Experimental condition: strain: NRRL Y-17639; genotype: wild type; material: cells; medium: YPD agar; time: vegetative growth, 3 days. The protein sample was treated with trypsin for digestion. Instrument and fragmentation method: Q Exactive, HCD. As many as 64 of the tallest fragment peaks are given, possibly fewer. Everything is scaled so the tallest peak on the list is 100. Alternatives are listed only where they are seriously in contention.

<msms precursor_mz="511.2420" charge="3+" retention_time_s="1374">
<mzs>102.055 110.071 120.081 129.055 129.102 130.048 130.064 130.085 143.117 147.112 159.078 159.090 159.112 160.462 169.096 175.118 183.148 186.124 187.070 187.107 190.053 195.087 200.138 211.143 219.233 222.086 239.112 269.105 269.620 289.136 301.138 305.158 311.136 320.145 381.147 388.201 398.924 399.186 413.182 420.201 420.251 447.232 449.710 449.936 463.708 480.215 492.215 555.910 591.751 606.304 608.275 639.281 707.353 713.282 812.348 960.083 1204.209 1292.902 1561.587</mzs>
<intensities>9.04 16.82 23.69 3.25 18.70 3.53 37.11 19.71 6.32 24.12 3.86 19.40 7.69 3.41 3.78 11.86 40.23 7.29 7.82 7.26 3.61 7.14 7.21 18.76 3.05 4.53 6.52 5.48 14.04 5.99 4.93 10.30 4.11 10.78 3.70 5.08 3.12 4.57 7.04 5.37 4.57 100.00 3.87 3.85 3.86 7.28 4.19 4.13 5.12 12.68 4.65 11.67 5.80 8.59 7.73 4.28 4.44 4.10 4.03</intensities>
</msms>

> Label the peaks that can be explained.
y(1) +K 147.112, y(6) 606.304, y(7) +T 707.353, b(2) +TH 239.112, b(5) +RED 639.281, b(5)++ 320.145, b(6)++ +W 413.182, b(7)++ +T 463.708, b(8)++ +G 492.215, y(1)-H2O 129.102, y(1)-NH3 130.085, b(5)-H2O++ 311.136, E immonium 102.055, H immonium 110.071, W immonium 159.090

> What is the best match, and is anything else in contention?
THREDWTGESSVK
Assignment confidence: near certain

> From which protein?
Vacuolar transporter chaperone complex subunit 4 (DASC09_011570, A0AAV5QGT2, Saccharomycopsis crataegensis), residues 282 to 294.

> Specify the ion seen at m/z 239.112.
m/z 239.112, ion b(2), the first 2 residues (TH), charge 1+.

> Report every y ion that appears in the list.
y1, y6 and y7.

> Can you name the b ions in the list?
b2, b5, b6, b7 and b8.